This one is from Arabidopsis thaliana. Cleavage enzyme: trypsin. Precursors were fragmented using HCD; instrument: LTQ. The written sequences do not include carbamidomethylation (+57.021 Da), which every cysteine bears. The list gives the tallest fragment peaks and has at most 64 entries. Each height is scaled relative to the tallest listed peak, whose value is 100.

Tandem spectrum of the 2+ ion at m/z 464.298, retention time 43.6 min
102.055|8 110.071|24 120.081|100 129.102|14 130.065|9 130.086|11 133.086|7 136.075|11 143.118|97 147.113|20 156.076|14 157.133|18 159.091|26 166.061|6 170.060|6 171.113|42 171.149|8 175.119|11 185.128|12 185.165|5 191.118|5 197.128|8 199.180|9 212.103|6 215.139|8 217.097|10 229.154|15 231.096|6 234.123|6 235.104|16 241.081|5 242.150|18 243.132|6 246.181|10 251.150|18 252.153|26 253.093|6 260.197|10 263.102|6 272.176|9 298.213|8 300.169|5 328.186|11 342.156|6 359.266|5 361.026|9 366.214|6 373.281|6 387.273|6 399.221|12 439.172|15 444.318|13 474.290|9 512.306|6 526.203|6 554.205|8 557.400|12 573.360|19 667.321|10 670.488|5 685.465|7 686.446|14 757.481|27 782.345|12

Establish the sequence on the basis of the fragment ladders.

Precursor (2+) at m/z 464.298: neutral mass 926.581 Da.

Stepping through the y ions from the C-terminus, beginning from water plus a proton (19.018):
y1 147.113: +128.095 = K
y2 246.181: +99.068 = V
y3 359.266: +113.085 = L/I
y4 474.290: +115.024 = D
y5 573.360: +99.070 = V
y6 686.446: +113.086 = L/I
y7 757.481: +71.035 = A
Spacing between the final y ion and MH+: 170.11 = a gap that fits A + V, or G + L/I (order open)

Reading the b ions from the N-terminus, with a proton (1.007) as the start:
b2 171.113: +170.106 = a gap that fits A + V, or G + L/I (order open)
b3 242.150: +71.037 = A

Result: (170.106 Da)ALVDLVK, incomplete where a mass is shown. Mass does not tell L from I, so L stands for either.

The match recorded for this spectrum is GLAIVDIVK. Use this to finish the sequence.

GL weighs 170.106, for the gap of 170.106.
The whole peptide comes to 926.580 Da, against 926.581 measured.

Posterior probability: 99%
Peaks accounted for: y(1)-H2O = 129.102, y(1)-NH3 = 130.086, a(2) = 143.118, y(1) = 147.113, b(2) = 171.113, y(2)-NH3 = 229.154, b(3) = 242.150, y(2) = 246.181, internal-LAI = 298.213, internal-IVD = 328.186, y(3) = 359.266, internal-AIVD = 399.221, y(4) = 474.290, y(5) = 573.360, y(6) = 686.446, y(7) = 757.481